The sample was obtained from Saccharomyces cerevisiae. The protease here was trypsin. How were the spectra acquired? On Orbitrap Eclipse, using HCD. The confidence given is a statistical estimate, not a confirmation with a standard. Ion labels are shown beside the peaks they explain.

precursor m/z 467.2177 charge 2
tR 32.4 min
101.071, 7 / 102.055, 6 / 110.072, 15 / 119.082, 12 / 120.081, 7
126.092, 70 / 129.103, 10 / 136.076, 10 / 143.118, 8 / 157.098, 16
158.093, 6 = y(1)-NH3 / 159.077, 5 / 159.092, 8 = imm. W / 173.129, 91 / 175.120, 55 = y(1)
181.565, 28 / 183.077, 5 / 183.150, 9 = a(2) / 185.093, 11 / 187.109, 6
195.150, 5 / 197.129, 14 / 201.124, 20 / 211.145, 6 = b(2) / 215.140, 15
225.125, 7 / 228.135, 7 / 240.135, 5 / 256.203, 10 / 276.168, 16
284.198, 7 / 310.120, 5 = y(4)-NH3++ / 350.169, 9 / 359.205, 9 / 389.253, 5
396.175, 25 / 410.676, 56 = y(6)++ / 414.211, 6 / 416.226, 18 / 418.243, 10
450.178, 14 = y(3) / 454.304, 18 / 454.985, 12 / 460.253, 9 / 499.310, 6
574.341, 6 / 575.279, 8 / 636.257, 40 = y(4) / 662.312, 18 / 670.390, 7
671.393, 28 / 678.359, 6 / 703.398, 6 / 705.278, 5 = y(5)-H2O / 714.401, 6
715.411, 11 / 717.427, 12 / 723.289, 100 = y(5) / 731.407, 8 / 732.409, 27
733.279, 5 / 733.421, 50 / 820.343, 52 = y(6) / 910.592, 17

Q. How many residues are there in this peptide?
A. Residues: 7.

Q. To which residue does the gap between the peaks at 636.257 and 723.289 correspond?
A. A gap of 87.032 fits serine (S), residue mass 87.032.

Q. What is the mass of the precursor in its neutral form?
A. 932.421 Da = 2 × (m/z − 1.00728).

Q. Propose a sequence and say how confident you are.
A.
- IPSWC[Carbamidomethyl]DR - confident

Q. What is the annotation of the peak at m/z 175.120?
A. What appears at m/z 175.120 is y(1), namely the last residue (R), charge 1+.

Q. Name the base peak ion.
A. That peak, m/z 723.289, is y(5): the last 5 residues (SWCDR), charge 1+.